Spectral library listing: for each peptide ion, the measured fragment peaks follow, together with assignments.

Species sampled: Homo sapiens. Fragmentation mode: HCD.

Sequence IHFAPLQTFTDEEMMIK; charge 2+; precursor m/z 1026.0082
moz 104.053 int 5 id imm(M)
moz 110.072 int 24 id imm(H)
moz 120.081 int 14 id imm(F)
moz 129.103 int 11 id y1-H2O+
moz 130.086 int 11 id y1-NH3+
moz 136.076 int 21
moz 147.113 int 16 id y1+
moz 166.062 int 30
moz 178.134 int 4
moz 183.150 int 5
moz 223.108 int 4
moz 223.156 int 11 id a2+
moz 234.124 int 28
moz 251.151 int 100 id b2+
moz 260.197 int 10 id y2+
moz 285.135 int 10 id int. HF
moz 286.103 int 5
moz 313.129 int 4
moz 338.161 int 9
moz 339.203 int 7 id int. PLQ
moz 356.172 int 8 id int. HFA
moz 380.208 int 6 id b3-H2O+
moz 384.167 int 32
moz 398.219 int 88 id b3+
moz 469.257 int 27 id b4+
moz 522.278 int 4 id y4+
moz 765.363 int 5 id b13++
moz 780.359 int 5 id y6+
moz 791.882 int 7 id y13++
moz 807.447 int 4 id b7+
moz 969.455 int 5 id y16++
moz 969.961 int 9 id y16++ isotope
moz 981.493 int 5
moz 1143.496 int 6 id y9+
moz 1244.547 int 7 id y10+
moz 1582.757 int 23 id y13+
moz 1653.803 int 9 id y14+
moz 1654.774 int 9
moz 1800.858 int 9 id y15+
moz 1802.814 int 5
Confidence: 99%